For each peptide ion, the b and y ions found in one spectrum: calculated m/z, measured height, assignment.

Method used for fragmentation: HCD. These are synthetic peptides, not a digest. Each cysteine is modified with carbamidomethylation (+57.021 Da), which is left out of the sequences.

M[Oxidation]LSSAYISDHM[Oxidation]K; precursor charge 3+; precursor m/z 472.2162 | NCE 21
{216.107, 4} "y3(2+)";{261.127, 17} "b2";{294.148, 4} "y2";{317.137, 11} "y5(2+)";{348.159, 2} "b3"
{373.679, 11} "y6(2+)";{431.207, 4} "y3";{455.210, 15} "y7(2+)";{490.729, 9} "y8(2+)";{506.228, 6} "b5"
{534.245, 17} "y9(2+)";{546.234, 7} "y4";{577.761, 100} "y10(2+)";{633.266, 39} "y5";{634.303, 22} "y11(2+)"
{669.291, 13} "b6";{746.350, 9} "y6";{909.413, 2} "y7"

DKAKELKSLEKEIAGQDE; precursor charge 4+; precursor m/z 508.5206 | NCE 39
{148.060, 100} "y1";{244.129, 25} "b2";{263.087, 38} "y2";{315.166, 21} "b3";{407.245, 12} "b7(2+)"
{424.250, 3} "b11(3+)";{443.261, 13} "b4";{450.761, 7} "b8(2+)";{467.265, 9} "b12(3+)";{504.959, 4} "b13(3+)"
{507.303, 7} "b9(2+)";{528.638, 2} "b14(3+)";{571.824, 11} "b10(2+)";{572.304, 15} "b5";{590.332, 6} "b16(3+)"
{635.872, 11} "b11(2+)";{685.388, 17} "b6";{700.393, 29} "b12(2+)";{756.935, 7} "b13(2+)";{792.454, 8} "b14(2+)"
{813.483, 9} "b7";{820.965, 3} "b15(2+)";{900.515, 4} "b8";{1013.599, 2} "b9";{1142.642, 6} "b10"

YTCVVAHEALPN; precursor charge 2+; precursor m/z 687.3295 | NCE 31
{133.061, 4} "y1";{230.114, 100} "y2";{265.118, 6} "b2";{343.198, 6} "y3";{425.149, 4} "b3"
{480.716, 4} "b8(2+)";{516.234, 4} "b9(2+)";{524.217, 3} "b4";{623.286, 1} "b5";{680.336, 1} "y6"
{694.323, 2} "b6";{831.382, 5} "b7";{850.442, 2} "y8";{960.424, 11} "b8";{1031.462, 34} "b9"
{1109.541, 2} "y10";{1144.546, 40} "b10"

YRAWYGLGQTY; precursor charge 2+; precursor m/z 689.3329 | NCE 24
{182.081, 37} "y1";{283.129, 84} "y2";{320.172, 10} "b2";{391.209, 6} "b3";{411.187, 6} "y3"
{455.732, 4} "b7(2+)";{468.209, 10} "y4";{484.243, 7} "b8(2+)";{548.272, 18} "b9(2+)";{577.288, 30} "b4"
{581.293, 7} "y5";{598.796, 100} "b10(2+)";{638.314, 17} "y6";{740.352, 41} "b5";{797.373, 16} "b6"
{801.378, 13} "y7";{910.457, 81} "b7";{967.478, 28} "b8";{987.457, 3} "y8";{1058.494, 3} "y9"
{1095.537, 92} "b9";{1196.585, 22} "b10";{1214.595, 2} "y10"

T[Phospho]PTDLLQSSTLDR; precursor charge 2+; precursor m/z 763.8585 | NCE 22
{175.119, 22} "y1";{279.074, 15} "b2";{290.146, 15} "y2";{403.230, 13} "y3";{495.149, 13} "b4"
{504.278, 11} "y4";{591.310, 28} "y5";{608.233, 22} "b5";{624.825, 32} "y11(2+)";{673.352, 21} "y12(2+)"
{678.342, 91} "y6";{721.317, 16} "b6";{806.400, 100} "y7";{919.484, 68} "y8";{1032.568, 41} "y9"
{1147.595, 32} "y10";{1248.643, 13} "y11"

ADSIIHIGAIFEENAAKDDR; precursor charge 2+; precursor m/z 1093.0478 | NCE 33
{175.119, 30} "y1";{187.071, 3} "b2";{274.103, 23} "b3";{290.146, 59} "y2";{387.187, 38} "b4"
{405.173, 10} "y3";{500.271, 13} "b5";{533.268, 5} "y4";{604.305, 4} "y5";{637.330, 99} "b6"
{675.342, 8} "y6";{750.414, 56} "b7";{774.886, 4} "y14(2+)";{789.385, 13} "y7";{807.436, 13} "b8"
{843.416, 40} "y15(2+)";{878.473, 19} "b9";{899.958, 11} "y16(2+)";{918.428, 14} "y8";{991.557, 13} "b10"
{1000.016, 16} "y18(2+)";{1047.470, 19} "y9";{1194.539, 38} "y10";{1307.623, 18} "y11";{1378.660, 12} "y12"
{1396.711, 5} "b13";{1435.681, 100} "y13";{1548.765, 26} "y14";{1685.824, 15} "y15"

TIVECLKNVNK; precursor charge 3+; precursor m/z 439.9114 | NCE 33
{147.113, 27} "y1";{215.139, 37} "b2";{261.156, 32} "y2";{314.207, 1} "b3";{358.227, 2} "y6(2+)"
{360.224, 7} "y3";{438.242, 45} "y7(2+)";{474.267, 30} "y4";{502.763, 41} "y8(2+)";{552.298, 100} "y9(2+)"
{602.362, 32} "y5";{608.840, 7} "y10(2+)";{715.446, 24} "y6";{875.477, 53} "y7";{1004.519, 17} "y8"

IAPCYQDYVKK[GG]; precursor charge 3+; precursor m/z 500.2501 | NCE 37
{185.128, 33} "b2";{261.156, 4} "y1";{282.181, 2} "b3";{389.251, 100} "y2";{442.212, 7} "b4"
{488.319, 42} "y3";{605.275, 3} "b5";{651.382, 23} "y4";{657.811, 5} "y9(2+)";{766.409, 22} "y5"
{894.468, 7} "y6";{1057.531, 13} "y7";{1217.562, 8} "y8"

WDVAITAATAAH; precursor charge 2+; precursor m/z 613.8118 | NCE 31
{156.077, 35} "y1";{227.114, 17} "y2";{298.151, 10} "y3";{302.114, 100} "b2";{399.199, 19} "y4"
{401.182, 41} "b3";{470.236, 19} "y5";{472.219, 25} "b4";{541.273, 28} "y6";{642.321, 76} "y7"
{755.405, 43} "y8";{826.442, 45} "y9";{925.510, 17} "y10"

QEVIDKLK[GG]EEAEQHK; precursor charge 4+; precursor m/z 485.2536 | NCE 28
{147.113, 9} "y1";{206.619, 2} "y3(2+)";{258.108, 10} "b2";{271.140, 3} "y4(2+)";{284.172, 9} "y2"
{306.659, 17} "y5(2+)";{357.177, 3} "b3";{371.180, 4} "y6(2+)";{409.211, 6} "y9(3+)";{412.230, 10} "y3"
{435.701, 6} "y7(2+)";{451.909, 20} "y10(3+)";{490.251, 81} "y11(3+)";{527.946, 100} "y12(3+)";{541.273, 21} "y4"
{556.770, 18} "y8(2+)";{560.969, 47} "y13(3+)";{597.967, 16} "b14(3+)";{612.310, 26} "y5";{613.312, 24} "y9(2+)"
{677.360, 19} "y10(2+)";{734.873, 85} "y11(2+)";{741.353, 12} "y6";{791.415, 33} "y12(2+)";{826.467, 2} "b7"
{840.949, 3} "y13(2+)";{870.395, 12} "y7"

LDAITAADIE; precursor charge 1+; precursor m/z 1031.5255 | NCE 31
{148.060, 5} "y1";{229.118, 21} "b2";{261.145, 8} "y2";{300.155, 100} "b3";{413.239, 24} "b4"
{447.209, 6} "y4";{514.287, 17} "b5";{585.324, 21} "b6";{656.361, 14} "b7";{771.388, 21} "b8"